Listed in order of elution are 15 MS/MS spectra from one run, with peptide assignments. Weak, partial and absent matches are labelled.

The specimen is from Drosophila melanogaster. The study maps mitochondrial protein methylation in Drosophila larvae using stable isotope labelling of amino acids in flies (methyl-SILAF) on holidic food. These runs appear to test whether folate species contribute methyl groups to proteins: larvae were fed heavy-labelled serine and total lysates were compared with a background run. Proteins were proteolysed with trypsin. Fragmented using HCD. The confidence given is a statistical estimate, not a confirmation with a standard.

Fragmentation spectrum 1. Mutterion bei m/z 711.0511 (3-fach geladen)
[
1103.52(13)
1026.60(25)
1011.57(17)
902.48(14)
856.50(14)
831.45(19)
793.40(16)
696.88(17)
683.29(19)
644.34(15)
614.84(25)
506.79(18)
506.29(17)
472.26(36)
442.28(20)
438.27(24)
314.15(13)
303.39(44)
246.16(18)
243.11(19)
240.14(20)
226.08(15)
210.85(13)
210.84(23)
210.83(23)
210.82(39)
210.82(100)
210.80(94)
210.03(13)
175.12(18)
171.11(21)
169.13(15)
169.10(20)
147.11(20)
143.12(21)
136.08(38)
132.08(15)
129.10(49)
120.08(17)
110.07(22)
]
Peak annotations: 129.10 y1-H2O | 147.11 y1 | 226.08 b2-NH3 | 243.11 b2 | 314.15 b3 | 793.40 y6
Best match: NQAVLKETKEPVVMTWEK at M+1
How sure: 0.80
Next best: anything else [0.20]

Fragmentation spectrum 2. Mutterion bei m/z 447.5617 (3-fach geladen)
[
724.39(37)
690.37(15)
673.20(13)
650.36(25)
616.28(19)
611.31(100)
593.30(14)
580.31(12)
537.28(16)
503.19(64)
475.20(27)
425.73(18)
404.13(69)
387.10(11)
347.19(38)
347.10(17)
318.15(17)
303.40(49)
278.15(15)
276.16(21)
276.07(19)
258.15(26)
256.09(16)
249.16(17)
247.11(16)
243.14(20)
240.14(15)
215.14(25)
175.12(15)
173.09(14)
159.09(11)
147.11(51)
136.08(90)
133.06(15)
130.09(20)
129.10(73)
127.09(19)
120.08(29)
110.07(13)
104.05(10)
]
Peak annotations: 129.10 y1-H2O | 130.09 y1-NH3 | 136.08 imm. Y | 147.11 y1 | 173.09 TA internal | 258.15 y2-H2O | 276.07 b2 | 276.16 y2 | 347.10 b3 | 347.19 y3 | 404.13 b4 | 475.20 a5 | 503.19 b5 | 593.30 y5-H2O | 611.31 y5 | 616.28 b6 | 724.39 y6
Best match: DC[Carbamidomethyl]AGVILYTAEK at M+1
How sure: 0.99
Next best: none close
Chemical formula: C58H94N14O20S
Cleavages seen: 9 of 11
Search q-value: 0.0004
Taxon: Drosophila melanogaster

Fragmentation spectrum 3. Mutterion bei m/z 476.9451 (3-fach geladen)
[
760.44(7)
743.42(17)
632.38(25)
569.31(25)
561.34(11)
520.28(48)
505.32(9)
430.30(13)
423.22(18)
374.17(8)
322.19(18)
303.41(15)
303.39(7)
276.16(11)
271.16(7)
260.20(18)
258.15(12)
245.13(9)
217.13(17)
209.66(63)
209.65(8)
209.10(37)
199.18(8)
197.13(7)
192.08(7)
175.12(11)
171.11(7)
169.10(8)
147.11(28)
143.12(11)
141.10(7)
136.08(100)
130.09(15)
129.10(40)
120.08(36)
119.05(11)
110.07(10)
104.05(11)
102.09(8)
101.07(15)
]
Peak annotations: 101.07 imm. Q | 104.05 imm. M | 129.10 y1-H2O | 130.09 y1-NH3 | 147.11 y1 | 260.20 y2 | 276.16 b5-H2O++ | 430.30 y4 | 505.32 b5-CH4SO | 561.34 y5 | 569.31 b5 | 632.38 y6 | 743.42 y7-NH3 | 760.44 y7
Best match: M[Oxidation]PKPVVQAMGILK at M+1
How sure: 0.95
Next best: none close
Chemical formula: C64H114N16O16S2
Cleavages seen: 7 of 12
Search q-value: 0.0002
Taxon: Drosophila melanogaster

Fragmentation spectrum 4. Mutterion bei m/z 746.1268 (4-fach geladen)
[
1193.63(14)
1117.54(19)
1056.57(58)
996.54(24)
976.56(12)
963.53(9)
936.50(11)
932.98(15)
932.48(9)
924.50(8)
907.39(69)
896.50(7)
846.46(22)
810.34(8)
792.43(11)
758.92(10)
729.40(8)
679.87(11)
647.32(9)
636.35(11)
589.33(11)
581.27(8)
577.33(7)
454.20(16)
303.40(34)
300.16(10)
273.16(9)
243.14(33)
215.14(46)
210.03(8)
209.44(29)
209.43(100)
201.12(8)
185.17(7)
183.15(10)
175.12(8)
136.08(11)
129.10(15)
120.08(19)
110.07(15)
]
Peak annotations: 110.07 imm. H | 120.08 imm. F | 136.08 imm. Y | 175.12 y1 | 454.20 y7++ | 581.27 y4 | 679.87 b11++ | 729.40 b12++ | 792.43 b6 | 810.34 y6 | 907.39 y7 | 932.48 b16++ | 932.98 b16++ M+1 | 1117.54 y9
Best match: RKNQHQPVIEQVGSFDPLPNDYNER at M+1
How sure: 0.90
Next best: none close
Chemical formula: C129H198N40O42
Cleavages seen: 8 of 24
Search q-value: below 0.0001
Taxon: Drosophila melanogaster

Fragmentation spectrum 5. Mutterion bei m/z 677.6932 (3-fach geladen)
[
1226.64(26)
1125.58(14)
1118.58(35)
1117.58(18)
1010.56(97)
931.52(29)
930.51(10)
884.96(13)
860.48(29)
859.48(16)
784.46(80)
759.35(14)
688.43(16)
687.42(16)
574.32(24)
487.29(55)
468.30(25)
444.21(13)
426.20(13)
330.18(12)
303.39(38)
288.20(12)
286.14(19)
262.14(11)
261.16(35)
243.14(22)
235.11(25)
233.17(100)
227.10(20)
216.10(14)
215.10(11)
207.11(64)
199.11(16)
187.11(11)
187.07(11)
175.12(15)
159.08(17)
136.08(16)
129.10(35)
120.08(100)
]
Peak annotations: 120.08 imm. F | 129.10 y1-H2O | 159.08 SA internal | 187.11 y3-NH3++ | 199.11 PE-CO internal | 207.11 FS-CO internal | 215.10 DV internal | 216.10 SAG internal | 227.10 PE internal | 233.17 a2 | 235.11 FS internal | 261.16 b2 | 262.14 y2 | 286.14 GLD internal | 330.18 b3-H2O | 487.29 y4 | 574.32 y5 | 784.46 y7 | 884.96 y17++ | 1010.56 y9 | 1125.58 y10 | 1226.64 y11
Best match: IFSAGLDVTDPEPLSPKDK at M+2
How sure: 0.90
Next best: none close
Chemical formula: C91H145N21O31
Cleavages seen: 8 of 18
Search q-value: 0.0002

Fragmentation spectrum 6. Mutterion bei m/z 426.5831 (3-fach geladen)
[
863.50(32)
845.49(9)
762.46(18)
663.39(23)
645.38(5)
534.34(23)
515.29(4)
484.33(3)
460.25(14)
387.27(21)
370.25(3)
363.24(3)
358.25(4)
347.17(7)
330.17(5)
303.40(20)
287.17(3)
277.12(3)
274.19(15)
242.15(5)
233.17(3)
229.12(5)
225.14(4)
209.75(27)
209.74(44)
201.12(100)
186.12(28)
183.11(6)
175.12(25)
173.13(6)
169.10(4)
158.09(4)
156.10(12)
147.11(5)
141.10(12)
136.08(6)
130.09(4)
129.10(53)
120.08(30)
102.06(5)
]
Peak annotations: 102.06 imm. E | 120.08 imm. F | 158.09 y1-NH3 | 175.12 y1 | 186.12 GK internal | 201.12 a2 | 229.12 b2 | 274.19 y2 | 277.12 EF internal | 287.17 GKT internal | 330.17 TVE internal | 370.25 y3-NH3 | 387.27 y3 | 515.29 b5 | 534.34 y4 | 645.38 y5-H2O | 663.39 y5 | 762.46 y6 | 845.49 y7-H2O | 863.50 y7
Best match: DIGKTVEFLVR at M+1
How sure: 0.99
Next best: none close
Chemical formula: C58H97N15O17
Cleavages seen: 8 of 10
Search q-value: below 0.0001
Taxon: Drosophila melanogaster

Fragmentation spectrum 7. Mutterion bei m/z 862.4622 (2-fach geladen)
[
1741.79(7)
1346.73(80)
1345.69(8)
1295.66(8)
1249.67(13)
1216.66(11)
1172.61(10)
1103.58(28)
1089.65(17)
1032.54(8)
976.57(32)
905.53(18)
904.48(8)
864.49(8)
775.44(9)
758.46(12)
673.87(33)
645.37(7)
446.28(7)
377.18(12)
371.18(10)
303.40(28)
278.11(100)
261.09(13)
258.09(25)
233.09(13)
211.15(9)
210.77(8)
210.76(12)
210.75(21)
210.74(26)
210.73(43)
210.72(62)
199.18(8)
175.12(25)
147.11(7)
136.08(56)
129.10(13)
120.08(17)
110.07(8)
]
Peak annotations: 120.08 imm. F | 136.08 imm. Y | 175.12 y1 | 258.09 PC[Carbamidomethyl] internal | 261.09 b2-NH3 | 278.11 b2 | 371.18 PC[Carbamidomethyl]L internal | 377.18 b3 | 645.37 y5 | 673.87 y11++ | 758.46 y6 | 905.53 y7 | 976.57 y8 | 1089.65 y9 | 1249.67 y10 | 1346.73 y11
Best match: YNVPC[Carbamidomethyl]LAFINKLDR at M+1
How sure: 0.99
Next best: none close
Chemical formula: C78H123N21O21S
Cleavages seen: 9 of 13
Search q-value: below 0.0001
Taxon: Drosophila melanogaster

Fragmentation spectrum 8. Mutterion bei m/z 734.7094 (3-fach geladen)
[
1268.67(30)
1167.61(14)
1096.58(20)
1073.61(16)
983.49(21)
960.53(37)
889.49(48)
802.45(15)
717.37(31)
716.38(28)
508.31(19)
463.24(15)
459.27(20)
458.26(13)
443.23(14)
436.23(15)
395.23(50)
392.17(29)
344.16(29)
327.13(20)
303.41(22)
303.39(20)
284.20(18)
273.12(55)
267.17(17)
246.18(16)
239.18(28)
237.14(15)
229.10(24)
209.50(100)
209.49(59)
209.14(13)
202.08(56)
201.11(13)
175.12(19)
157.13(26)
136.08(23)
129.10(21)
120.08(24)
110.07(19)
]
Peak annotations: 110.07 imm. H | 129.10 y1-H2O | 136.08 imm. Y | 202.08 b2 | 273.12 b3 | 327.13 b4-NH3 | 344.16 b4 | 392.17 PMY internal | 443.23 b5 | 983.49 y9 | 1096.58 y10 | 1167.61 y11 | 1268.67 y12
Best match: SNAAVPMYVTALNTLDNHAAK at M+1
How sure: 0.90
Next best: none close
Chemical formula: C95H153N27O31S
Cleavages seen: 8 of 20
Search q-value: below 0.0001
Taxon: Drosophila melanogaster

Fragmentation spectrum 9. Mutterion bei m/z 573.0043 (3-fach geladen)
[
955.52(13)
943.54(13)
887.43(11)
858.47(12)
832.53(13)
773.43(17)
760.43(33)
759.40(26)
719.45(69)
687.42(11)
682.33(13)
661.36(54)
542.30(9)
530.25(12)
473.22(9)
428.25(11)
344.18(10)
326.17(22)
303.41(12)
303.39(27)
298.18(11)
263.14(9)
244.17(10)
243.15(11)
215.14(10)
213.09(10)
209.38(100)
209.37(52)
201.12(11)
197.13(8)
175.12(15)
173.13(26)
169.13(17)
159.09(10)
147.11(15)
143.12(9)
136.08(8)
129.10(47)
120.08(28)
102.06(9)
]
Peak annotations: 102.06 a1 | 120.08 imm. F | 129.10 y1-H2O | 147.11 y1 | 213.09 b2-H2O | 298.18 LPS internal | 326.17 b3-H2O | 344.18 b3 | 473.22 b4 | 530.25 b5 | 687.42 y12++ | 719.45 y6 | 832.53 y7
Best match: [Formyl]-TTIEGLNKLPSLFKK
How sure: 0.40
Next best: anything else [0.60]

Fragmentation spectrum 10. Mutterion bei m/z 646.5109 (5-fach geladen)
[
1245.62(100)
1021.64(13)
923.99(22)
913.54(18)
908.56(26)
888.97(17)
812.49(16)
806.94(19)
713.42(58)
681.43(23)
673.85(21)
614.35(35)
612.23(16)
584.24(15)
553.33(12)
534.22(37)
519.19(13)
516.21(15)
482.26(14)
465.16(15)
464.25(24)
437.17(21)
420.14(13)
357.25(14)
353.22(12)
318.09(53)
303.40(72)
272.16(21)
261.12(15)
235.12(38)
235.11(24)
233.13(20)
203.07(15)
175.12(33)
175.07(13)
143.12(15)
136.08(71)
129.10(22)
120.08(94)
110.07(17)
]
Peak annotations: 110.07 imm. H | 120.08 imm. F | 136.08 imm. Y | 175.07 a2 | 175.12 y1 | 203.07 b2 | 318.09 b3 | 437.17 a4 | 465.16 b4 | 534.22 PYASD internal | 553.33 y9++ | 584.24 a5 | 612.23 b5 | 806.94 y13++ | 923.99 y15++
Best match: SDDFFPYASDPHAYWTGYFTSRPTLKR at M+3
How sure: 0.90
Next best: none close
Chemical formula: C151H205N37O43
Cleavages seen: 8 of 26
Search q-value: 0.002
Taxon: Drosophila melanogaster

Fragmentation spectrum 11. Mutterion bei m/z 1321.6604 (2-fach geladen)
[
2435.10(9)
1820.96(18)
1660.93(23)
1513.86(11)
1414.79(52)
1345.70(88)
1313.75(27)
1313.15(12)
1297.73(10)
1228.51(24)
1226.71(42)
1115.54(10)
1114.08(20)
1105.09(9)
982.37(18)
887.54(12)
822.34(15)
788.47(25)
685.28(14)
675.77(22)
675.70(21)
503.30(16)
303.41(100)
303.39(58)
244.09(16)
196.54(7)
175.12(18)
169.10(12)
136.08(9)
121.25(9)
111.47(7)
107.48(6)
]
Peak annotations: 169.10 PA internal | 175.12 y1 | 503.30 y5 | 685.28 b7 | 788.47 y8 | 822.34 b8 | 887.54 y9 | 982.37 b9 | 1105.09 y21-H2O++ | 1114.08 y21++ | 1226.71 y12 | 1228.51 b11 | 1313.15 p-NH3++ | 1313.75 y13 | 1414.79 y14 | 1513.86 y15 | 1660.93 y16 | 1820.96 y17
Best match: N[Deamidated]DANPATHC[Carbamidomethyl]FVTSPELVTALSIAGR
How sure: 0.75
Next best: NDAN[Deamidated]PATHC[Carbamidomethyl]FVTSPELVTALSIAGR [0.20]
Taxon: Drosophila melanogaster

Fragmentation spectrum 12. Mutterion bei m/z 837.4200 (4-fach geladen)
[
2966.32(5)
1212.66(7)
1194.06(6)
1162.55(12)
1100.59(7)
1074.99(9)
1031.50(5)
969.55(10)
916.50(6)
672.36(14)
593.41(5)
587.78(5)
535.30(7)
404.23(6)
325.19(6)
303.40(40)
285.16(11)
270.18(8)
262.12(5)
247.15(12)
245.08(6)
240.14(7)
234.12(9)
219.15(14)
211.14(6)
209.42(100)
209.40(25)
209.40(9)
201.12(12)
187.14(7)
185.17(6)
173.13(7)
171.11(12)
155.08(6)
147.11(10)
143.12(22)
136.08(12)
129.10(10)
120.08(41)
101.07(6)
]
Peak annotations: 101.07 imm. Q | 120.08 imm. F | 143.12 a2 | 171.11 b2 | 285.16 b3 | 535.30 y5 | 672.36 y6 | 1031.50 y9 | 1162.55 y10
Best match: AVNFELETLGM[Oxidation]RPEQEPILMDMIHAAAFR at M+1
How sure: 0.85
Next best: anything else [0.15]
Chemical formula: C147H233N39O44S3
Cleavages seen: 6 of 28
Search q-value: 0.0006
Taxon: Drosophila melanogaster

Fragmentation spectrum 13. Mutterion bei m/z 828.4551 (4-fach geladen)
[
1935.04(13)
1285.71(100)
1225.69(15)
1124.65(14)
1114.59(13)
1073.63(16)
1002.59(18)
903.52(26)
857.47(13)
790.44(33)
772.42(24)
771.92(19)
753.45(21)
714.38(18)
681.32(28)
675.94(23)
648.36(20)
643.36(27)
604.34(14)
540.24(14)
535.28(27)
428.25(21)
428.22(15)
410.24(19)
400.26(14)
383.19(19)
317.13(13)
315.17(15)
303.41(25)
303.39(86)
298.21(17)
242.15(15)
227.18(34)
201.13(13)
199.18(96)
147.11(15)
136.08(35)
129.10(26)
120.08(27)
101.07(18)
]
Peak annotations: 129.10 y1-H2O | 147.11 y1 | 199.18 a2 | 201.13 SI internal | 227.18 b2 | 298.21 b3 | 315.17 GIGS internal | 383.19 PDAV internal | 428.22 IAEN internal | 535.28 y4 | 604.34 b12-H2O++ | 643.36 y12++ | 648.36 y5 | 753.45 b7 | 771.92 y15++ | 772.42 y23+++ | 790.44 y7 | 903.52 y8 | 1002.59 y9 | 1073.63 y10 | 1124.65 b11 | 1225.69 b12 | 1285.71 y12
Best match: LIAENLVKDGATLQ[Deamidated]MGIGSIPDAVLAALHNHK
How sure: 0.55
Next best: LIAENLVKDGATLQMGIGSIPDAVLAALHNHK at M+1 [0.35]
Taxon: Drosophila melanogaster

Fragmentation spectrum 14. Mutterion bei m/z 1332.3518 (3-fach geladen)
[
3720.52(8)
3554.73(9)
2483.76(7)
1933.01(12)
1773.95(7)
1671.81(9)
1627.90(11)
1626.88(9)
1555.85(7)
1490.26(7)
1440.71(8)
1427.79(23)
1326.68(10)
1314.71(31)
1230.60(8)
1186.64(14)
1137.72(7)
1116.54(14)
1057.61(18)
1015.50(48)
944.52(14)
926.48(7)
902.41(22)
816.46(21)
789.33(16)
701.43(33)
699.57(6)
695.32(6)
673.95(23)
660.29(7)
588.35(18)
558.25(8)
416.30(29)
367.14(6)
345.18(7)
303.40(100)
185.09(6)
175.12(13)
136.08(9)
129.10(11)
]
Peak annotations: 136.08 imm. Y | 175.12 y1 | 345.18 b3 | 416.30 y3 | 588.35 y5 | 660.29 b6 | 701.43 y6 | 789.33 b7 | 816.46 y7 | 902.41 b8 | 944.52 y8 | 1015.50 b9 | 1057.61 y9 | 1116.54 b10 | 1186.64 y10 | 1230.60 b11 | 1314.71 y11 | 1427.79 y12 | 1440.71 b13-NH3 | 1555.85 y13 | 1626.88 y14 | 1671.81 b15 | 1773.95 y15
Best match: KTDGEEELITNLNDVYNLGTFAQIQELQDLGDKLR at M+2
How sure: 0.70
Next best: KTDGEEELITNLNDVYN[Deamidated]LGTFAQIQELQDLGDKLR at M+1 [0.25]
Taxon: Drosophila melanogaster

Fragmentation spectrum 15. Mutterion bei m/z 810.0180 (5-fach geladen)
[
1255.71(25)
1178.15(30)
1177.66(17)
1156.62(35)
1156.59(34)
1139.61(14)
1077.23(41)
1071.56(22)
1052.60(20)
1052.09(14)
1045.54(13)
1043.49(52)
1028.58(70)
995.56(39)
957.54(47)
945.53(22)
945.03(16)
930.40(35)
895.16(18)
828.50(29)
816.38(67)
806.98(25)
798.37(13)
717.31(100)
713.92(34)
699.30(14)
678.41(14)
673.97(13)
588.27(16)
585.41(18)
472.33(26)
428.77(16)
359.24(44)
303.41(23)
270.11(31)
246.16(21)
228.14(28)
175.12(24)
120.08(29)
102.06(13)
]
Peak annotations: 102.06 imm. E | 120.08 imm. F | 175.12 y1 | 228.14 IN internal | 270.11 PGD internal | 428.77 y7++ | 588.27 b5 | 678.41 y12++ | 699.30 b6-H2O | 713.92 y13++ | 717.31 b6 | 798.37 b7-H2O | 806.98 y15++ | 816.38 b7 | 945.03 y17++ | 945.53 y17++ M+1 | 995.56 y18++ | 1052.09 y19++ | 1052.60 y19++ M+1 | 1077.23 y29+++ | 1177.66 y21++ | 1178.15 y21++ M+1
Best match: DKESQEVPGDFMNTINHLTFESVATVALDRELGLLR at M+1
How sure: 0.85
Next best: anything else [0.15]
Chemical formula: C176H282N48O59S
Cleavages seen: 12 of 35
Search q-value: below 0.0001
Taxon: Drosophila melanogaster